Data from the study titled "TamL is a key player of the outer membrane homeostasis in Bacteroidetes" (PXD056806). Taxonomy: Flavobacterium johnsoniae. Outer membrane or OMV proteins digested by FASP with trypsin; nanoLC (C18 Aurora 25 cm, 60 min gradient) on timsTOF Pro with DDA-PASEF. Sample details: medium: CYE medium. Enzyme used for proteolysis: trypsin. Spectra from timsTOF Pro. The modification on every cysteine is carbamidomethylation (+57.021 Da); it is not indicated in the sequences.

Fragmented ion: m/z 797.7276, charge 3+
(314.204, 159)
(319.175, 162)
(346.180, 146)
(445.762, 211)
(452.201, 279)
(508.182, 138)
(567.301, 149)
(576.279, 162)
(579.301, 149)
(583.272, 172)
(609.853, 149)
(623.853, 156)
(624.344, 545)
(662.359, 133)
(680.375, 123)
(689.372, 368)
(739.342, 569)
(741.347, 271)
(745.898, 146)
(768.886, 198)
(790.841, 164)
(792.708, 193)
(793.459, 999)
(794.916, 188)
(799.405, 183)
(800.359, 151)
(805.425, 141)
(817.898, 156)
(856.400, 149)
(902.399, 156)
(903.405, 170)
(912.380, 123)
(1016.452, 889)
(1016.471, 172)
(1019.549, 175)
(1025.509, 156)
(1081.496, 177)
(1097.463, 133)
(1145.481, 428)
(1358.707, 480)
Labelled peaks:
| m/z | ion |
|---|---|
| 314.204 | b3 |
| 319.175 | y3 |
| 445.762 | b8(2+) |
| 567.301 | b10(2+) |
| 576.279 | y5 |
| 583.272 | PENLE internal |
| 623.853 | b11(2+) |
| 662.359 | b6-H2O |
| 680.375 | b6 |
| 739.342 | y6 |
| 790.841 | y13-H2O(2+) |
| 793.459 | b7 |
| 817.898 | b14-H2O(2+) |
| 856.400 | y14(2+) |
| 902.399 | y7 |
| 903.405 | y7 M+1 |
| 1016.452 | y8 |
| 1019.549 | b9 |
| 1145.481 | y9 |
| 1358.707 | b12-NH3 |
Proposed sequence: TVIHTQLPENLENYYQESGR (confidence 99%)
Modifications: none
Theoretical neutral mass: 2390.1503 Da
Cleavages seen: 12 of 19
Precursor neutral mass: 2390.161 Da
Residues whose order the peaks leave open: T1-I3, H4-Q6, Q16-E17, S18-R20